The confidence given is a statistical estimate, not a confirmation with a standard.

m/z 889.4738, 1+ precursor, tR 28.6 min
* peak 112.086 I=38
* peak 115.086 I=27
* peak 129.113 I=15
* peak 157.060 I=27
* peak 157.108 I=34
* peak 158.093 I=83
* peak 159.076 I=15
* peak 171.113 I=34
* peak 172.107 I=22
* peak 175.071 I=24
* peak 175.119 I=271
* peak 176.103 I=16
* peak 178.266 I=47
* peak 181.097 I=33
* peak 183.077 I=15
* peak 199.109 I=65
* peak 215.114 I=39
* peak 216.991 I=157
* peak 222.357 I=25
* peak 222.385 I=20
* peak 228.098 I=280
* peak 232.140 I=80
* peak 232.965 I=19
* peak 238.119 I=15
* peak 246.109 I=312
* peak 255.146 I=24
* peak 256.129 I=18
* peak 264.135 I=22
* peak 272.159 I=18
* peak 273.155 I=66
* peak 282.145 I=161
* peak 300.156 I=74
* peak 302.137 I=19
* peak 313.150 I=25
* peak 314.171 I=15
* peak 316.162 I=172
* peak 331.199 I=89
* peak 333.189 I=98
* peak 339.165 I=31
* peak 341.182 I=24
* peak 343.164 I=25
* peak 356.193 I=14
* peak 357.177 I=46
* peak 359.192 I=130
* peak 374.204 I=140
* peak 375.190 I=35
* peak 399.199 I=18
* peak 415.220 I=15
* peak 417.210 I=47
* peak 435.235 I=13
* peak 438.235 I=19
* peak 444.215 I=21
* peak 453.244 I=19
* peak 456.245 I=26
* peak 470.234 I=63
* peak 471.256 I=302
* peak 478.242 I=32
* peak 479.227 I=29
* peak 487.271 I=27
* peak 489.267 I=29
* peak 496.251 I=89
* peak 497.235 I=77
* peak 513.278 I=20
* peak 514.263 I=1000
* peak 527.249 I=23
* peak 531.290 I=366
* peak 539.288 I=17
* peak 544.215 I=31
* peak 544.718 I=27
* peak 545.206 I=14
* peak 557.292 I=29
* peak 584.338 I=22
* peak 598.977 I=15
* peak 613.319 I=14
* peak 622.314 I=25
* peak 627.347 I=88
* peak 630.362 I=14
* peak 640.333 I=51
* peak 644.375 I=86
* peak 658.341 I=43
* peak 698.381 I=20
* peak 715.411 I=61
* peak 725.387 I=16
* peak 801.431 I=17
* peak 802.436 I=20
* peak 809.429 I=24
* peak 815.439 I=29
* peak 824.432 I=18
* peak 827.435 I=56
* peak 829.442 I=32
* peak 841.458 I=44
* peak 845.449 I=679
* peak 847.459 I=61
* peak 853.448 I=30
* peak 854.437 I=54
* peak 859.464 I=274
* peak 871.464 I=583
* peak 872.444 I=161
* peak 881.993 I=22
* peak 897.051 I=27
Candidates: {"SSALPTTGR": "firm"}
Modified residues: none; Formula: C36H64N12O14; Theoretical neutral mass: 888.4665 Da; Share of listed intensity explained: 53%; Backbone bonds with an ion: 8 of 8; Species: Homo sapiens
Ion assignments: immonium R-NH3 112.086, immonium R 129.113, y1-H2O 157.108, SA internal 159.076, PT-CO internal 171.113, b2 175.071, y1 175.119, PT-H2O internal 181.097, PT internal 199.109, y2 232.140, b3 246.109, SAL internal 272.159, PTT-H2O internal 282.145, PTT internal 300.156, a4 331.199, y3 333.189, b4-H2O 341.182, PTTG internal 357.177, b4 359.192, y4-NH3 417.210, b5-H2O 438.235, b5 456.245, y5-H2O 513.278, y5-NH3 514.263, y5 531.290, b6-H2O 539.288, b6 557.292, y6-NH3 627.347, b7-H2O 640.333, y6 644.375, b7 658.341, y7-NH3 698.381, y7 715.411, y8 802.436, precursor-H2O 871.464, precursor-NH3 872.444

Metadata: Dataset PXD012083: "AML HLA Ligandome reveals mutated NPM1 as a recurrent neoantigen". The sample originates from Homo sapiens. The peptides were analyzed without enzymatic digestion. How were the ions fragmented? By HCD.